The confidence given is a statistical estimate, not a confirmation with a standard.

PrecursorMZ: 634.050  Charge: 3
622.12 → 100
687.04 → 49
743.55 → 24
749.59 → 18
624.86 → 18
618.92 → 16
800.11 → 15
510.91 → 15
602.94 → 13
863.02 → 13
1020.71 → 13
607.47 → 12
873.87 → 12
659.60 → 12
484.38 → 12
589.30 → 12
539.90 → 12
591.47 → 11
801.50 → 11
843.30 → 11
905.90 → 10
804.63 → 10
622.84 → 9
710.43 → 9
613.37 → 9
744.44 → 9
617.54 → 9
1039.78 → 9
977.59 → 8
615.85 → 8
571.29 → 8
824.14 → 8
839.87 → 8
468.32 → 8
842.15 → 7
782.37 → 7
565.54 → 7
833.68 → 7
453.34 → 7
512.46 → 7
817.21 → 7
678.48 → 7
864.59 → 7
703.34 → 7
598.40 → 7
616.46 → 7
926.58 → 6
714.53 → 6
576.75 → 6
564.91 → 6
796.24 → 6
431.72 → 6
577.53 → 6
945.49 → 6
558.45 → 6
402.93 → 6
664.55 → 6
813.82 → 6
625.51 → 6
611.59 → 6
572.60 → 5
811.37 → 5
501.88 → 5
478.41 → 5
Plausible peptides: {"K(+8)VVTELALDTGTVSPLLK(+8)": 0.99}
Elemental formula: C73[13C]12H150N16[15N]4O27
Share of listed intensity explained: 15%
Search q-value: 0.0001
Stretches of unproven order: K1-L6, L8-D9, G11-T12, V13-S14, P15-L16, L17-K18
Peak labels:
622.12 → 100 = unassigned
687.04 → 49 = unassigned
743.55 → 24 = unassigned
749.59 → 18 = b7
624.86 → 18 = unassigned
618.92 → 16 = b12^2+
800.11 → 15 = unassigned
510.91 → 15 = y10-H2O^2+
602.94 → 13 = unassigned
863.02 → 13 = unassigned
1020.71 → 13 = unassigned
607.47 → 12 = unassigned
873.87 → 12 = unassigned
659.60 → 12 = b13-H2O^2+ or y13-H2O^2+
484.38 → 12 = unassigned
589.30 → 12 = unassigned
539.90 → 12 = b10^2+
591.47 → 11 = unassigned
801.50 → 11 = unassigned
843.30 → 11 = unassigned
905.90 → 10 = unassigned
804.63 → 10 = unassigned
622.84 → 9 = unassigned
710.43 → 9 = unassigned
613.37 → 9 = unassigned
744.44 → 9 = unassigned
617.54 → 9 = unassigned
1039.78 → 9 = unassigned
977.59 → 8 = b9
615.85 → 8 = unassigned
571.29 → 8 = unassigned
824.14 → 8 = unassigned
839.87 → 8 = unassigned
468.32 → 8 = unassigned
842.15 → 7 = unassigned
782.37 → 7 = unassigned
565.54 → 7 = unassigned
833.68 → 7 = unassigned
453.34 → 7 = unassigned
512.46 → 7 = unassigned
817.21 → 7 = b16^2+
678.48 → 7 = b6
864.59 → 7 = unassigned
703.34 → 7 = unassigned
598.40 → 7 = unassigned
616.46 → 7 = unassigned
926.58 → 6 = unassigned
714.53 → 6 = unassigned
576.75 → 6 = unassigned
564.91 → 6 = unassigned
796.24 → 6 = unassigned
431.72 → 6 = unassigned
577.53 → 6 = unassigned
945.49 → 6 = unassigned
558.45 → 6 = unassigned
402.93 → 6 = unassigned
664.55 → 6 = y6
813.82 → 6 = unassigned
625.51 → 6 = unassigned
611.59 → 6 = unassigned
572.60 → 5 = unassigned
811.37 → 5 = unassigned
501.88 → 5 = unassigned
478.41 → 5 = y4

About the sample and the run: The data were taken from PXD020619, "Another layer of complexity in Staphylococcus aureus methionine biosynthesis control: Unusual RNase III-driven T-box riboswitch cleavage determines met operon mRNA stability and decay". organism=Staphylococcus aureus subsp. aureus str. Newman. The proteins were cleaved with trypsin. Which fragmentation method? CID. Fragments were measured at unit resolution, so match them within 0.5 m/z.